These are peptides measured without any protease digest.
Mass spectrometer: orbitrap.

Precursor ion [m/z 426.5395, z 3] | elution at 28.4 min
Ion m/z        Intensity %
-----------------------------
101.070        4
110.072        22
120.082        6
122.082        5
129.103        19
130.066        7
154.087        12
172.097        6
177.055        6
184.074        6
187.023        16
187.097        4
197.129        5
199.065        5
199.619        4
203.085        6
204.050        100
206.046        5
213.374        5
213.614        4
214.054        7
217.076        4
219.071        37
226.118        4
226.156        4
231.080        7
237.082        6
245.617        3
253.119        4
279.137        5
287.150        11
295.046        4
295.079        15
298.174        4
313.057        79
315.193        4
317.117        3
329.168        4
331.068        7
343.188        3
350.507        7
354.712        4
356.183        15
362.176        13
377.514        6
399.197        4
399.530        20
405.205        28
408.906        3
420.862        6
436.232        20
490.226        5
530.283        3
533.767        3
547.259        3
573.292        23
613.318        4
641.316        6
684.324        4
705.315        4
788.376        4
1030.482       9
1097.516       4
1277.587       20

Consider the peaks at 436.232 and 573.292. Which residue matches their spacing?
A gap of 137.060 fits histidine (H), residue mass 137.059.

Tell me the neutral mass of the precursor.
Evaluating 3 × (m/z − 1.00728) gives 1276.597 Da.

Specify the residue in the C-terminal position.
F (phenylalanine).

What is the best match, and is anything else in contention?
RWM(ox)SQHNRF - 0.95

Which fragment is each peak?
parent-CH4SO+++ = 405.205 | y4 = 573.292 | Imm-H = 110.072 | y3 = 436.232 | y4++ = 287.150 | b5-CH4SO = 641.316 | parent-NH3+++ = 420.862 | b2++ = 172.097 | Imm-F = 120.082 | b3 = 490.226 | a2 = 315.193 | Imm-Q = 101.070 | b5 = 705.315 | y5-NH3 = 684.324 | y6 = 788.376 | b2 = 343.188 | b3++ = 245.617

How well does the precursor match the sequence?
The calculated m/z is 426.5367, so the error is +6.5 ppm.

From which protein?
Platelet-activating factor acetylhydrolase IB subunit alpha2 (PAFAH1B2, P68402), residues 23 to 31.

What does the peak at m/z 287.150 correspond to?
What appears at m/z 287.150 is y4++, namely the last 4 residues (HNRF), charge 2+.

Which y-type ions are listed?
y3, y4 and y6.